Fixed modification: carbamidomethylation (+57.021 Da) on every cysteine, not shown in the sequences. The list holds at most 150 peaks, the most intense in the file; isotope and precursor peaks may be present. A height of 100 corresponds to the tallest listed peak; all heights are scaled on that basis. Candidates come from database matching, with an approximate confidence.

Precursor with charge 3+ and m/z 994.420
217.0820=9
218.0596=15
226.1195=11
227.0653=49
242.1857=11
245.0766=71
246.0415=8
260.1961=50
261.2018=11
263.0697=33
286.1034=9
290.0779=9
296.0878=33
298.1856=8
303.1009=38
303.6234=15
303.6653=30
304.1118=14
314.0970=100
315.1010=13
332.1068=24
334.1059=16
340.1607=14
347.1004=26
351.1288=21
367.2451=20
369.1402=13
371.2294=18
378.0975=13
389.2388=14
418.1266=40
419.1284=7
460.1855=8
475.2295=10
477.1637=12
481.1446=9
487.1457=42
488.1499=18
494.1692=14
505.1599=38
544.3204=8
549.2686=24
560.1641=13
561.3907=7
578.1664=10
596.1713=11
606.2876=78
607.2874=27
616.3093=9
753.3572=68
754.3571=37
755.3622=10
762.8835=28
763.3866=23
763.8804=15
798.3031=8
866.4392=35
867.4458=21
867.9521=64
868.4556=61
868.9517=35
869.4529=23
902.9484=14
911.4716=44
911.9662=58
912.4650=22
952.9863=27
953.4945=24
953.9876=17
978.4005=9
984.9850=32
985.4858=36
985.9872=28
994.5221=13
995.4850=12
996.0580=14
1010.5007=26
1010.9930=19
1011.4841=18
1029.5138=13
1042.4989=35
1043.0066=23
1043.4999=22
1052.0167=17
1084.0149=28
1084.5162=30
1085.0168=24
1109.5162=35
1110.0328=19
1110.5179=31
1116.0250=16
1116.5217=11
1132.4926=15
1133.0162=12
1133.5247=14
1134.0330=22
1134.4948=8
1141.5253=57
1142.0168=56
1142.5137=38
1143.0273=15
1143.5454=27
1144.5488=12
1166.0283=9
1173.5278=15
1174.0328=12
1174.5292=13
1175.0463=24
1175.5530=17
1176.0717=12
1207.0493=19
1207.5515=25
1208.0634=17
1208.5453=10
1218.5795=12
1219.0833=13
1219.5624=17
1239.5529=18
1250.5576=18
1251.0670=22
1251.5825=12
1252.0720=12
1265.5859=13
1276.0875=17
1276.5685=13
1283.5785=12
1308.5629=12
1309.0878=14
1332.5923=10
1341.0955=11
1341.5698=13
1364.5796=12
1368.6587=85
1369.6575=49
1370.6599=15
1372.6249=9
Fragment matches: 260.1961 [y2], 389.2388 [y3], 549.2686 [y4], 606.2876 [y5], 753.3572 [y6], 866.4392 [y7], 1029.5138 [y8], 1143.5454 [y9], 1368.6587 [y11], 762.8835 [y12^2+], 867.9521 [y14^2+], 911.4716 [y15^2+], 984.9850 [y16^2+], 1042.4989 [y17^2+], 1116.0250 [y18^2+], 1173.5278 [y19^2+], 303.1009 [b2], 418.1266 [b3], 505.1599 [b4], 242.1857 [y2-H2O], 371.2294 [y3-H2O], 902.9484 [y15-NH3^2+], 952.9863 [y16-CH4SO^2+], 1010.5007 [y17-CH4SO^2+], 1084.0149 [y18-CH4SO^2+], 1141.5253 [y19-CH4SO^2+], 487.1457 [b4-H2O], 477.1637 [a4], 314.0970 [internal EDS-H2O], 332.1068 [internal EDS], 334.1059 [internal DSM], 340.1607 [internal PQN], 347.1004 [internal GCE], 367.2451 [internal PLR], 378.0975 [internal DM[+15.9949]D], 460.1855 [internal GCEL], 481.1446 [internal SMDM[+15.9949]], 494.1692 [internal FGCE], 616.3093 [internal PQNYL], 261.2018 [y2 isotope], 315.1010 [internal EDS-H2O isotope], 419.1284 [b3 isotope], 488.1499 [b4-H2O isotope], 607.2874 [y5 isotope], 754.3571 [y6 isotope], 755.3622 [y6 2nd isotope], 763.3866 [y12^2+ isotope], 867.4458 [y7 isotope], 868.4556 [y14^2+ isotope], 868.9517 [y14^2+ 2nd isotope], 869.4529 [y14^2+ 3rd isotope], 911.9662 [y15^2+ isotope], 912.4650 [y15^2+ 2nd isotope], 953.4945 [y16-CH4SO^2+ isotope], 953.9876 [y16-CH4SO^2+ 2nd isotope], 985.4858 [y16^2+ isotope], 985.9872 [y16^2+ 2nd isotope], 1043.0066 [y17^2+ isotope], 1043.4999 [y17^2+ 2nd isotope], 1084.5162 [y18-CH4SO^2+ isotope], 1085.0168 [y18-CH4SO^2+ 2nd isotope], 1116.5217 [y18^2+ isotope], 1142.0168 [y19-CH4SO^2+ isotope], 1142.5137 [y19-CH4SO^2+ 2nd isotope], 1144.5488 [y9 isotope], 1174.0328 [y19^2+ isotope], 1174.5292 [y19^2+ 2nd isotope], 1369.6575 [y11 isotope], 1370.6599 [y11 2nd isotope]
Call: [+42.0106]-MEDSMDM[+15.9949]DM[+15.9949]SPLRPQNYLFGCELK
Confidence: 98%
Other candidates: none close
Explained intensity: 65% | Source protein: Nucleophosmin (NPM1, P06748) | Protein positions: 1-24 | Organism: Homo sapiens | Neutral mass: 2980.238 Da | Order taken from the database: M1-E2, P11-L12, P14-Q15, L23-K24

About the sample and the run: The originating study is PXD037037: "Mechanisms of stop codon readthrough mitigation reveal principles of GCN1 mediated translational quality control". Organisms in this study: Caenorhabditis elegans and Homo sapiens. Cleavage enzyme: trypsin. Measured on Q Exactive HF (HCD).